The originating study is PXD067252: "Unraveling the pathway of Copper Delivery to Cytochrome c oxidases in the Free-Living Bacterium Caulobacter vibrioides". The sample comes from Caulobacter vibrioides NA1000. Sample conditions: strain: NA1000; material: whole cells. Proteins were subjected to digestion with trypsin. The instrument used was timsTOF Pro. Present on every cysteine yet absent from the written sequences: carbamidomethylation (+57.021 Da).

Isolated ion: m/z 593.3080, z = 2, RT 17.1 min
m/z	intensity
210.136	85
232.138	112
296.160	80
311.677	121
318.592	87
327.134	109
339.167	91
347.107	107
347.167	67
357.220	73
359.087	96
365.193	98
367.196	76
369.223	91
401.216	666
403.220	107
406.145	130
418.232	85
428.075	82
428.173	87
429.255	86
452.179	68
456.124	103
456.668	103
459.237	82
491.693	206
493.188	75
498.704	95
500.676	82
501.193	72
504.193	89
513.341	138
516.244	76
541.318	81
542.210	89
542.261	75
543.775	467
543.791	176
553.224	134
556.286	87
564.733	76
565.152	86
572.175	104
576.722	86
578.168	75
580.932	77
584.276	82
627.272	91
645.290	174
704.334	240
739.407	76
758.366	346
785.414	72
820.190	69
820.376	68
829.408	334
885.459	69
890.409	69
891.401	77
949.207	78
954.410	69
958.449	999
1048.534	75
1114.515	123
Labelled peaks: 357.220 -> b3; 401.216 -> y3; 516.244 -> y4; 543.775 -> y9 2+; 627.272 -> y5-H2O; 645.290 -> y5; 758.366 -> y6; 785.414 -> b7; 829.408 -> y7; 958.449 -> y8
Plausible peptides:
* VKEAIEDPQ[Deamidated]R - uncertain, 50%
* VKEALEDPQ[Deamidated]R - uncertain, 50%
Leucine and isoleucine cannot be told apart here.
Neutral mass: 1184.601 Da